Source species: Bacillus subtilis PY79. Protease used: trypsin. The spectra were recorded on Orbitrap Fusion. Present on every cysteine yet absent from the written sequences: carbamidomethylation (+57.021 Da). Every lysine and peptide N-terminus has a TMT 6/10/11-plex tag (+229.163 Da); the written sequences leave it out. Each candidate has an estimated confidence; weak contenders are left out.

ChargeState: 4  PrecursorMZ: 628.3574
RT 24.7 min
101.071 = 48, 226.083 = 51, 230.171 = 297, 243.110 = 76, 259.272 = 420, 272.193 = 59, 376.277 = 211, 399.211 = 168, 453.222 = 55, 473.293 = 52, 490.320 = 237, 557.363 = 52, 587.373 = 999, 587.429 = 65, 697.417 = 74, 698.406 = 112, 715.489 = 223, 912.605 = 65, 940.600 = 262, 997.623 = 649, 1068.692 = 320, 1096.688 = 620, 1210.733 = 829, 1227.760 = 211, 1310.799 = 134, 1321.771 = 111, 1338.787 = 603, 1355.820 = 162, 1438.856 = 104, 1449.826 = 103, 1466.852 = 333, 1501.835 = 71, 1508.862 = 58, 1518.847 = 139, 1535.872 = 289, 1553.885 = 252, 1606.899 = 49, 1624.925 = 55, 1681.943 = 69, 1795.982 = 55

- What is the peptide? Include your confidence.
  1. KQPQGVNQQSAGNQPNK (99%)

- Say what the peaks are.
  101.071 [immonium Q] | 230.171 [cleaved tag] | 243.110 [int NQ] | 376.277 [y1] | 473.293 [y2-NH3] | 490.320 [y2] | 587.373 [y3] | 587.429 [b1] | 697.417 [y4-H2O] | 698.406 [y4-NH3] | 715.489 [b2] | 912.605 [a4] | 940.600 [b4] | 997.623 [b5] | 1068.692 [a6] | 1096.688 [b6] | 1210.733 [b7] | 1310.799 [a8] | 1321.771 [b8-NH3] | 1338.787 [b8] | 1438.856 [a9] | 1449.826 [b9-NH3] | 1466.852 [b9] | 1535.872 [b10-H2O] | 1553.885 [b10] | 1606.899 [b11-H2O] | 1624.925 [b11] | 1681.943 [b12] | 1795.982 [b13]

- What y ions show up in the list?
  y1, y2 and y3.